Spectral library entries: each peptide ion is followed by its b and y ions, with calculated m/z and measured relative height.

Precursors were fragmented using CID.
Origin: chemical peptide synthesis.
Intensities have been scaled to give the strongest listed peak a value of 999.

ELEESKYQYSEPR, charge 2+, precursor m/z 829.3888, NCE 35
MZ=243.134|INT=8 [b2]
MZ=272.172|INT=330 [y2]
MZ=372.177|INT=22 [b3]
MZ=390.188|INT=1 [y6^2+]
MZ=401.214|INT=49 [y3]
MZ=440.208|INT=3 [b7^2+]
MZ=488.246|INT=149 [y4]
MZ=501.219|INT=21 [b4]
MZ=504.238|INT=1 [b8^2+]
MZ=535.767|INT=42 [y8^2+]
MZ=579.283|INT=168 [y9^2+]
MZ=588.251|INT=32 [b5]
MZ=629.285|INT=9 [b10^2+]
MZ=643.804|INT=102 [y10^2+]
MZ=651.310|INT=342 [y5]
MZ=693.807|INT=1 [b11^2+]
MZ=708.326|INT=166 [y11^2+]
MZ=716.346|INT=36 [b6]
MZ=742.333|INT=2 [b12^2+]
MZ=764.868|INT=211 [y12^2+]
MZ=779.368|INT=402 [y6]
MZ=879.409|INT=73 [b7]
MZ=942.432|INT=999 [y7]
MZ=1007.468|INT=65 [b8]
MZ=1070.526|INT=244 [y8]
MZ=1157.559|INT=353 [y9]
MZ=1170.531|INT=55 [b9]
MZ=1257.563|INT=38 [b10]
MZ=1286.601|INT=106 [y10]
MZ=1386.606|INT=176 [b11]
MZ=1415.644|INT=45 [y11]
MZ=1483.659|INT=7 [b12]

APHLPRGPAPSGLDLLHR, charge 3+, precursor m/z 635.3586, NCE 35
MZ=210.124|INT=1 [b4^2+]
MZ=213.135|INT=10 [y3^2+]
MZ=306.156|INT=25 [b3]
MZ=312.178|INT=15 [y2]
MZ=327.190|INT=9 [y5^2+]
MZ=365.211|INT=13 [b7^2+]
MZ=383.732|INT=15 [y6^2+]
MZ=412.243|INT=12 [y7^2+]
MZ=413.738|INT=16 [b8^2+]
MZ=419.240|INT=56 [b4]
MZ=425.262|INT=18 [y3]
MZ=449.256|INT=17 [b9^2+]
MZ=455.759|INT=14 [y8^2+]
MZ=497.783|INT=19 [b10^2+]
MZ=504.285|INT=88 [y9^2+]
MZ=516.293|INT=14 [b5]
MZ=538.346|INT=98 [y4]
MZ=539.804|INT=31 [y10^2+]
MZ=541.299|INT=47 [b11^2+]
MZ=569.809|INT=48 [b12^2+]
MZ=588.330|INT=47 [y11^2+]
MZ=616.841|INT=231 [y12^2+]
MZ=626.352|INT=509 [b13^2+]
MZ=653.373|INT=50 [y5]
MZ=672.394|INT=30 [b6]
MZ=683.865|INT=70 [b14^2+]
MZ=694.891|INT=39 [y13^2+]
MZ=729.415|INT=71 [b7]
MZ=740.407|INT=32 [b15^2+]
MZ=743.418|INT=999 [y14^2+]
MZ=766.457|INT=38 [y6]
MZ=796.949|INT=51 [b16^2+]
MZ=799.960|INT=371 [y15^2+]
MZ=823.478|INT=53 [y7]
MZ=826.468|INT=7 [b8]
MZ=865.478|INT=55 [b17^2+]
MZ=868.489|INT=292 [y16^2+]
MZ=897.505|INT=43 [b9]
MZ=910.510|INT=21 [y8]
MZ=994.558|INT=5 [b10]
MZ=1007.563|INT=20 [y9]
MZ=1078.600|INT=7 [y10]
MZ=1081.590|INT=9 [b11]
MZ=1138.612|INT=3 [b12]
MZ=1175.653|INT=1 [y11]
MZ=1232.675|INT=2 [y12]
MZ=1251.696|INT=1 [b13]
MZ=1366.723|INT=1 [b14]
MZ=1479.807|INT=1 [b15]
MZ=1592.891|INT=2 [b16]

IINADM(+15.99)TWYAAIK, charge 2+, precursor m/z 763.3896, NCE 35
MZ=227.175|INT=36 [b2]
MZ=260.197|INT=55 [y2]
MZ=331.234|INT=98 [y3]
MZ=341.218|INT=110 [b3]
MZ=376.211|INT=20 [y6^2+]
MZ=402.271|INT=143 [y4]
MZ=412.255|INT=75 [b4]
MZ=500.252|INT=9 [y8^2+]
MZ=527.282|INT=69 [b5]
MZ=557.766|INT=43 [y9^2+]
MZ=565.334|INT=228 [y5]
MZ=593.284|INT=34 [y10^2+]
MZ=650.306|INT=999 [y11^2+]
MZ=674.318|INT=52 [b6]
MZ=706.848|INT=236 [y12^2+]
MZ=751.414|INT=133 [y6]
MZ=775.365|INT=16 [b7]
MZ=852.461|INT=223 [y7]
MZ=961.445|INT=57 [b8]
MZ=999.497|INT=229 [y8]
MZ=1114.524|INT=605 [y9]
MZ=1124.508|INT=60 [b9]
MZ=1185.561|INT=279 [y10]
MZ=1195.545|INT=83 [b10]
MZ=1266.582|INT=101 [b11]
MZ=1299.604|INT=572 [y11]
MZ=1379.666|INT=111 [b12]
MZ=1412.688|INT=5 [y12]

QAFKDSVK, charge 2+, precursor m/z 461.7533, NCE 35
MZ=147.113|INT=97 [y1]
MZ=200.103|INT=6 [b2]
MZ=238.137|INT=3 [b4^2+]
MZ=246.181|INT=10 [y2]
MZ=295.650|INT=12 [b5^2+]
MZ=333.213|INT=44 [y3]
MZ=339.166|INT=4 [b6^2+]
MZ=347.171|INT=7 [b3]
MZ=362.205|INT=177 [y6^2+]
MZ=397.724|INT=999 [y7^2+]
MZ=448.240|INT=43 [y4]
MZ=475.266|INT=19 [b4]
MZ=576.335|INT=11 [y5]
MZ=590.293|INT=25 [b5]
MZ=677.325|INT=10 [b6]
MZ=723.404|INT=16 [y6]
MZ=776.394|INT=345 [b7]
MZ=794.441|INT=104 [y7]

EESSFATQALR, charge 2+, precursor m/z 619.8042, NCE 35
MZ=175.119|INT=36 [y1]
MZ=259.092|INT=70 [b2]
MZ=288.203|INT=192 [y2]
MZ=330.195|INT=6 [y6^2+]
MZ=346.124|INT=23 [b3]
MZ=359.240|INT=363 [y3]
MZ=433.157|INT=44 [b4]
MZ=447.246|INT=57 [y8^2+]
MZ=487.299|INT=427 [y4]
MZ=490.762|INT=145 [y9^2+]
MZ=555.283|INT=49 [y10^2+]
MZ=580.225|INT=104 [b5]
MZ=588.346|INT=825 [y5]
MZ=651.262|INT=48 [b6]
MZ=659.383|INT=999 [y6]
MZ=752.310|INT=45 [b7]
MZ=806.452|INT=311 [y7]
MZ=880.368|INT=45 [b8]
MZ=893.484|INT=111 [y8]
MZ=951.405|INT=40 [b9]
MZ=980.516|INT=273 [y9]
MZ=1064.490|INT=109 [b10]
MZ=1109.559|INT=8 [y10]

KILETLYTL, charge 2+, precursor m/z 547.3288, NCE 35
MZ=233.150|INT=489 [y2]
MZ=242.186|INT=32 [b2]
MZ=293.184|INT=1 [b5^2+]
MZ=355.270|INT=164 [b3]
MZ=396.213|INT=298 [y3]
MZ=431.258|INT=46 [b7^2+]
MZ=481.781|INT=568 [b8^2+]
MZ=484.313|INT=343 [b4]
MZ=509.297|INT=129 [y4]
MZ=585.361|INT=213 [b5]
MZ=610.345|INT=264 [y5]
MZ=698.445|INT=486 [b6]
MZ=739.387|INT=184 [y6]
MZ=852.471|INT=73 [y7]
MZ=861.508|INT=999 [b7]
MZ=962.556|INT=619 [b8]
MZ=965.555|INT=5 [y8]

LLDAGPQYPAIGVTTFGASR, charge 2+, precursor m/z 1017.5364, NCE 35
MZ=333.188|INT=2 [y3]
MZ=342.202|INT=5 [b3]
MZ=390.210|INT=33 [y4]
MZ=413.239|INT=4 [b4]
MZ=470.261|INT=14 [b5]
MZ=537.278|INT=35 [y5]
MZ=540.296|INT=2 [y11^2+]
MZ=567.314|INT=7 [b6]
MZ=588.822|INT=3 [y12^2+]
MZ=638.326|INT=41 [y6]
MZ=670.354|INT=25 [y13^2+]
MZ=695.372|INT=35 [b7]
MZ=734.383|INT=2 [y14^2+]
MZ=739.373|INT=138 [y7]
MZ=782.910|INT=209 [y15^2+]
MZ=811.420|INT=97 [y16^2+]
MZ=838.442|INT=33 [y8]
MZ=846.939|INT=67 [y17^2+]
MZ=858.436|INT=244 [b8]
MZ=895.463|INT=366 [y9]
MZ=904.452|INT=57 [y18^2+]
MZ=955.488|INT=11 [b9]
MZ=960.994|INT=9 [y19^2+]
MZ=1008.547|INT=84 [y10]
MZ=1026.526|INT=11 [b10]
MZ=1079.584|INT=28 [y11]
MZ=1139.609|INT=139 [b11]
MZ=1176.637|INT=999 [y12]
MZ=1196.631|INT=8 [b12]
MZ=1295.699|INT=64 [b13]
MZ=1339.700|INT=178 [y13]
MZ=1396.747|INT=24 [b14]
MZ=1467.759|INT=13 [y14]
MZ=1497.795|INT=17 [b15]
MZ=1564.812|INT=104 [y15]
MZ=1621.833|INT=49 [y16]
MZ=1644.863|INT=33 [b16]
MZ=1692.870|INT=4 [y17]
MZ=1701.885|INT=5 [b17]
MZ=1772.922|INT=17 [b18]
MZ=1807.897|INT=5 [y18]
MZ=1859.954|INT=14 [b19]

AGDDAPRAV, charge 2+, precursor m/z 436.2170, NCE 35
MZ=129.066|INT=21 [b2]
MZ=189.123|INT=16 [y2]
MZ=221.642|INT=1 [y4^2+]
MZ=244.093|INT=155 [b3]
MZ=257.161|INT=3 [y5^2+]
MZ=342.159|INT=23 [b7^2+]
MZ=345.224|INT=44 [y3]
MZ=359.120|INT=252 [b4]
MZ=372.188|INT=103 [y7^2+]
MZ=377.678|INT=87 [b8^2+]
MZ=400.698|INT=45 [y8^2+]
MZ=430.157|INT=225 [b5]
MZ=442.277|INT=999 [y4]
MZ=513.314|INT=334 [y5]
MZ=527.210|INT=14 [b6]
MZ=628.341|INT=191 [y6]
MZ=683.311|INT=31 [b7]
MZ=743.368|INT=118 [y7]
MZ=754.348|INT=34 [b8]
MZ=800.390|INT=36 [y8]

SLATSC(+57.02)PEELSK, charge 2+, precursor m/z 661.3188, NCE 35
MZ=201.123|INT=128 [b2]
MZ=234.145|INT=115 [y2]
MZ=272.160|INT=170 [b3]
MZ=347.229|INT=124 [y3]
MZ=373.208|INT=201 [b4]
MZ=431.702|INT=18 [y7^2+]
MZ=460.240|INT=110 [b5]
MZ=475.218|INT=85 [y8^2+]
MZ=476.271|INT=93 [y4]
MZ=525.742|INT=170 [y9^2+]
MZ=605.314|INT=22 [y5]
MZ=617.803|INT=27 [y11^2+]
MZ=620.271|INT=217 [b6]
MZ=702.367|INT=999 [y6]
MZ=717.324|INT=6 [b7]
MZ=846.366|INT=47 [b8]
MZ=862.398|INT=919 [y7]
MZ=949.430|INT=893 [y8]
MZ=975.409|INT=117 [b9]
MZ=1050.477|INT=729 [y9]
MZ=1088.493|INT=157 [b10]
MZ=1121.514|INT=552 [y10]
MZ=1175.525|INT=81 [b11]
MZ=1234.598|INT=1 [y11]

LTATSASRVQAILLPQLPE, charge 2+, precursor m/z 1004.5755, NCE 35
MZ=286.176|INT=1 [b3]
MZ=358.197|INT=39 [y3]
MZ=387.224|INT=1 [b4]
MZ=444.251|INT=1 [b9^2+]
MZ=486.256|INT=6 [y4]
MZ=508.280|INT=2 [b10^2+]
MZ=543.799|INT=2 [b11^2+]
MZ=545.293|INT=4 [b6]
MZ=583.309|INT=692 [y5]
MZ=600.341|INT=9 [b12^2+]
MZ=632.325|INT=1 [b7]
MZ=656.883|INT=33 [b13^2+]
MZ=696.393|INT=251 [y6]
MZ=713.425|INT=35 [b14^2+]
MZ=732.433|INT=6 [y13^2+]
MZ=788.426|INT=24 [b8]
MZ=809.477|INT=178 [y7]
MZ=811.467|INT=22 [y15^2+]
MZ=825.981|INT=122 [b16^2+]
MZ=861.991|INT=7 [y16^2+]
MZ=882.523|INT=416 [b17^2+]
MZ=887.495|INT=39 [b9]
MZ=897.510|INT=6 [y17^2+]
MZ=922.561|INT=50 [y8]
MZ=931.049|INT=35 [b18^2+]
MZ=993.598|INT=16 [y9]
MZ=1015.553|INT=41 [b10]
MZ=1086.590|INT=67 [b11]
MZ=1121.656|INT=19 [y10]
MZ=1199.674|INT=387 [b12]
MZ=1220.725|INT=9 [y11]
MZ=1312.758|INT=348 [b13]
MZ=1376.826|INT=5 [y12]
MZ=1425.842|INT=999 [b14]
MZ=1463.858|INT=3 [y13]
MZ=1522.895|INT=2 [b15]
MZ=1534.895|INT=3 [y14]
MZ=1621.927|INT=1 [y15]
MZ=1650.954|INT=14 [b16]
MZ=1722.975|INT=1 [y16]
MZ=1764.038|INT=46 [b17]